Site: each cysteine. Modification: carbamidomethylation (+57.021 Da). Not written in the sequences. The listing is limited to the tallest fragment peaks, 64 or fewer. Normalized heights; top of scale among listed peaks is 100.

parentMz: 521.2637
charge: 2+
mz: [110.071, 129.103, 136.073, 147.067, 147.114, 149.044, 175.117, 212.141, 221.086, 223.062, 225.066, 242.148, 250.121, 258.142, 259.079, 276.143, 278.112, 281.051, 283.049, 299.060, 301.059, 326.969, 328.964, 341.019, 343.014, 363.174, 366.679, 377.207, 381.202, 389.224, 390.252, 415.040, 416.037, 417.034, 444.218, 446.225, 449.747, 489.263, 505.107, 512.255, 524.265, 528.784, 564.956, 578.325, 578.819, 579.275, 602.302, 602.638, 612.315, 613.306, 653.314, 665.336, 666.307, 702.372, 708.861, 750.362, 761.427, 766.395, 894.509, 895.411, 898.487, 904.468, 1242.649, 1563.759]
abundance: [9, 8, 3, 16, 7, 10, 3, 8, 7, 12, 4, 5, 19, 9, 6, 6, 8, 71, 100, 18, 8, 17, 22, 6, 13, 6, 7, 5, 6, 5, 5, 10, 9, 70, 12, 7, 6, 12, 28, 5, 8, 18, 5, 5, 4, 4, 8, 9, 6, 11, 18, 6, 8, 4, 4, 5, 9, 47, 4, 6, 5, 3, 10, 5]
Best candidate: M(ox)KLEFTEK, 0.90
Calculated mass: 1040.5212 Da
Precursor mass error: -8.0 ppm
Share of listed intensity explained: 18%
Cleavages seen: 7 of 7
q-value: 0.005
Protein's organism: Sus scrofa
Measured neutral mass: 1040.513 Da
Interpreted peaks: 129.103 y1-H2O | 147.114 y1 | 212.141 b2-CH4SO | 258.142 y2-H2O | 276.143 b2 | 377.207 y3 | 389.224 b3 | 512.255 parent-H2O++ | 524.265 y4 | 653.314 y5 | 665.336 b5 | 766.395 b6 | 894.509 y7 | 895.411 b7

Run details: The sample was taken from Sus scrofa domesticus. The peptides result from digestion with trypsin. Instrument: TripleTOF 5600.